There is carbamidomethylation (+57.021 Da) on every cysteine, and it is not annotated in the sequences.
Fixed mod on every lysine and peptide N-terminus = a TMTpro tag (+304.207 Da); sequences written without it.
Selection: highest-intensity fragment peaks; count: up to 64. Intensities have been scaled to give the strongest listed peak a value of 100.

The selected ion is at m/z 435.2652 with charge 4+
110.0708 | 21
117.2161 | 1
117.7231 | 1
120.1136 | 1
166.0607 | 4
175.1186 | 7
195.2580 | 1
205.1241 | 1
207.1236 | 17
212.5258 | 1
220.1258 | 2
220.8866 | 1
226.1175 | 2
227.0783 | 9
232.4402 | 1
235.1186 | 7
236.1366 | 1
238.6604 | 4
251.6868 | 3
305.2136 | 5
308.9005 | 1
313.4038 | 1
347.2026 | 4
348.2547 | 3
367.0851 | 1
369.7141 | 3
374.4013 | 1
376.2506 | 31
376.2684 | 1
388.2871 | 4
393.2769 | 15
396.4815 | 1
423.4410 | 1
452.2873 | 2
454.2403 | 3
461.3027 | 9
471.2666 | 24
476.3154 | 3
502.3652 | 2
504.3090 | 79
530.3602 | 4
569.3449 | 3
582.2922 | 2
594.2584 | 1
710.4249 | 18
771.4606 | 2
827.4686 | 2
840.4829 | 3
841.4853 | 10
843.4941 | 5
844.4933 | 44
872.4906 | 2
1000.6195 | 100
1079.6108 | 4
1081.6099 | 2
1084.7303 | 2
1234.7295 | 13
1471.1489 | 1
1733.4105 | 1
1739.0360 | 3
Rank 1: AQPHPKPQAR (0.99)
Modified residues: only the fixed ones
Elemental formula: C65[13C]14H130N20[15N]4O19
Mass error: +1.3 ppm
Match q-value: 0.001
Source protein: Zinc finger protein 512 (Zfp512, A0A8I6A0X6)
Species: Rattus norvegicus
Observed mass: 1737.032 Da
Stretches of unproven order: P7-A9
Annotated peaks: 110.0708 (imm. H), 175.1186 (y1), 207.1236 (internal PH-CO), 226.1175 (internal QP), 235.1186 (internal PH), 236.1366 (y4++), 305.2136 (whole tag), 348.2547 (a1), 369.7141 (b4++), 376.2506 (b1), 452.2873 (y5++), 454.2403 (y4-NH3), 471.2666 (y4), 476.3154 (a2), 502.3652 (internal PK-CO), 504.3090 (b2), 530.3602 (internal PK), 569.3449 (y7++), 1000.6195 (y6), 1234.7295 (y8)

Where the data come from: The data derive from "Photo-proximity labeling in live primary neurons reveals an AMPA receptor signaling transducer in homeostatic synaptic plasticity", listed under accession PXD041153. The sample was obtained from Rattus norvegicus. The sample: material: primary neurons. Peptides were produced with trypsin as the protease. Tandem mass spectra were obtained on Orbitrap Exploris 480. These are deconvoluted peaks, so an ion of higher charge, the precursor included, can appear at its 1+ m/z.